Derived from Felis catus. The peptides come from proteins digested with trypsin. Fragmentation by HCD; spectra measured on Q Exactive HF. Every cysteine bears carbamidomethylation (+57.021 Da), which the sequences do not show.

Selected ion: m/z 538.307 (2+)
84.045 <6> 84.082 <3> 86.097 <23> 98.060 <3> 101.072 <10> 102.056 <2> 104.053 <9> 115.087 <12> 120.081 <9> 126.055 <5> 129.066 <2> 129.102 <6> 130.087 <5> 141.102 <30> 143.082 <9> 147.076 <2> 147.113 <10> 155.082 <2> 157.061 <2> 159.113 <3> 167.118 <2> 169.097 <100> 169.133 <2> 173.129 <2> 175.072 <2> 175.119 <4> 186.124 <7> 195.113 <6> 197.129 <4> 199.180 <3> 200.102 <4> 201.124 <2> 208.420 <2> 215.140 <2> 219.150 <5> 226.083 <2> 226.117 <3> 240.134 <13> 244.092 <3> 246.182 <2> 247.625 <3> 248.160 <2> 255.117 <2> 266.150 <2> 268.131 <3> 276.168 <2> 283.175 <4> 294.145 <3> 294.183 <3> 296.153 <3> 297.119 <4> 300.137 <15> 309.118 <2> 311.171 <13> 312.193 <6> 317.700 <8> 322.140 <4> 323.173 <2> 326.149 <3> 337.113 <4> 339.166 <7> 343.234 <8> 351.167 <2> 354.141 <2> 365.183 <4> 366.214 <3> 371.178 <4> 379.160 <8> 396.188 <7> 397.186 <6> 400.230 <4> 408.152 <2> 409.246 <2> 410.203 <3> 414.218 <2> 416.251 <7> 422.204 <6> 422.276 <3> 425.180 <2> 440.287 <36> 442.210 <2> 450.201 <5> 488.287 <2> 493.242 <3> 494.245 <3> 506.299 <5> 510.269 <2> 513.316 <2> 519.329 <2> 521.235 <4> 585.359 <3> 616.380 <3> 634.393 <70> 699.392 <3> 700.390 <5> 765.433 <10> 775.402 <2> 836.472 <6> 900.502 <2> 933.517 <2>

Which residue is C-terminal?
Lysine (K).

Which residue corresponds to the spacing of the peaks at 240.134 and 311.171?
The residue mass of alanine (A) is 71.037, which matches the gap of 71.037.

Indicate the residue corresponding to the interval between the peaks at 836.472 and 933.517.
The spacing of 97.045 matches proline (P), whose residue mass is 97.053.

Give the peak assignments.
147.113 [y1], 246.182 [y2], 343.234 [y3], 440.287 [y4], 634.393 [y6], 317.700 [y6^2], 765.433 [y7], 836.472 [y8], 933.517 [y9], 143.082 [b2], 240.134 [b3], 311.171 [b4], 442.210 [b5], 129.102 [y1-H2O], 130.087 [y1-NH3], 422.276 [y4-H2O], 115.087 [a2], 283.175 [a4], 414.218 [a5], 294.183 [internal PPV], 300.137 [internal PAM], 371.178 [internal APAM], 488.287 [internal PPPPV], 494.245 [internal PAMPP], 84.082 [immonium K-NH3], 104.053 [immonium M]

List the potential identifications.
AAPAMPPPPVK (99%)

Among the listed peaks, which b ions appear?
b2, b3, b4 and b5.

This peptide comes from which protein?
SH3 domain-containing protein (NCKIPSD, A0ABI8A9V0), residues 170 to 180.

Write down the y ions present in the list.
y1, y2, y3, y4, y6, y7, y8 and y9.